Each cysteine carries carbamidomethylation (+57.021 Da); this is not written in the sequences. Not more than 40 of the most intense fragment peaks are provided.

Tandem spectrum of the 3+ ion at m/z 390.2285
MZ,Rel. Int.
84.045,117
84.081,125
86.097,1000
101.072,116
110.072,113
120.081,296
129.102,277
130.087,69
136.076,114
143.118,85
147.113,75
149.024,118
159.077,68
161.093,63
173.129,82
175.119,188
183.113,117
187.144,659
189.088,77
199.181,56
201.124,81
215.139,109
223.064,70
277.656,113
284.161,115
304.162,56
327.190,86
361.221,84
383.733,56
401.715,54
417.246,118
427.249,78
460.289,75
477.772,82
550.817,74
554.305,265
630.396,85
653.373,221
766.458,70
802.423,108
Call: TLTSIVHLER
Reliability: high
Could also be: -
Formula: C51H89N15O16 | Share of listed intensity explained: 64% | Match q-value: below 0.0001 | Precursor neutral mass: 1167.664 Da | Residues the ladder does not order: T1-L2
Identified fragments:
- imm(L/I), 86.097
- a2, 187.144
- y4, 554.305
- y5, 653.373
- y1, 175.119
- y3, 417.246
- int SI-H2O, 183.113
- imm(E-H2O), 84.045
- y4 2+, 277.656
- imm(H), 110.072
- b2, 215.139
- y5 2+, 327.190
- y8 2+, 477.772
- int SI-CO, 173.129
- int SI, 201.124
- y7 2+, 427.249
- int TS, 189.088
- y6, 766.458
- int TS-CO, 161.093
- y6 2+, 383.733
- y2, 304.162

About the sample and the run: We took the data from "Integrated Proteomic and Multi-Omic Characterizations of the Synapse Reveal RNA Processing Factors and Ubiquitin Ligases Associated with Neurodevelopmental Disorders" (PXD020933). The study's record names Homo sapiens and Mus musculus. Sample conditions: strain: hiPSC-derived induced neurons; material: induced neurons; time: 3 weeks; extract: postsynaptic density fraction. Proteins were proteolysed with trypsin. Instrument and fragmentation method: Q Exactive, HCD.